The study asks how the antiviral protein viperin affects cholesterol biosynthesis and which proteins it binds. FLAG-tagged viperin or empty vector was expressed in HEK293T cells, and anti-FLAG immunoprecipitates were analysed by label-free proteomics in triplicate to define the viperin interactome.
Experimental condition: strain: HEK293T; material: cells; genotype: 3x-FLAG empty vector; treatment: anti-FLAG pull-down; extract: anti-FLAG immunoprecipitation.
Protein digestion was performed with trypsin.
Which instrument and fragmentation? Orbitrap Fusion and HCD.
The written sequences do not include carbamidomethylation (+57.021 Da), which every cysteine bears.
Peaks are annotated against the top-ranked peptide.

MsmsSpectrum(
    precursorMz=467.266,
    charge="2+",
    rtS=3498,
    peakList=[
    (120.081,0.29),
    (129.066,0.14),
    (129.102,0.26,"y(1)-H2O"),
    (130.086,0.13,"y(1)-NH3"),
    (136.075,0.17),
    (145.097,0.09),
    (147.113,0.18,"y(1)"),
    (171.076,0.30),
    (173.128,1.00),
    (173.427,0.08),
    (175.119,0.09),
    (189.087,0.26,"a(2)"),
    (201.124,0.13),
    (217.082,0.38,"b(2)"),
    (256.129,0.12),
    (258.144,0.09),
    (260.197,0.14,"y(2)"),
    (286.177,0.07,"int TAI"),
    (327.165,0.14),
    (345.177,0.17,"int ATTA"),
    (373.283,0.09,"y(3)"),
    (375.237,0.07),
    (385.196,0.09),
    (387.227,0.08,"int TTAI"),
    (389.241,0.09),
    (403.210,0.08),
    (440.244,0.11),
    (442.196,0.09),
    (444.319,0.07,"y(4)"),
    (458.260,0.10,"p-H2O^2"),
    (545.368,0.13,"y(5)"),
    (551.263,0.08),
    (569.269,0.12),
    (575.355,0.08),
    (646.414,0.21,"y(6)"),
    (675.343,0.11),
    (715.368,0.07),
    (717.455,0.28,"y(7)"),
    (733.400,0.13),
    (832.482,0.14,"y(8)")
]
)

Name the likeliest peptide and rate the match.
  TDATTAIIK (confident)

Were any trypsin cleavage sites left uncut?
None were missed.

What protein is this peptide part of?
E3 ubiquitin-protein ligase HUWE1 (HUWE1, Q7Z6Z7), residues 675 to 683.

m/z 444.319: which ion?
Assignment for m/z 444.319: y(4), i.e. the last 4 residues (AIIK), charge 1+.

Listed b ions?
b2.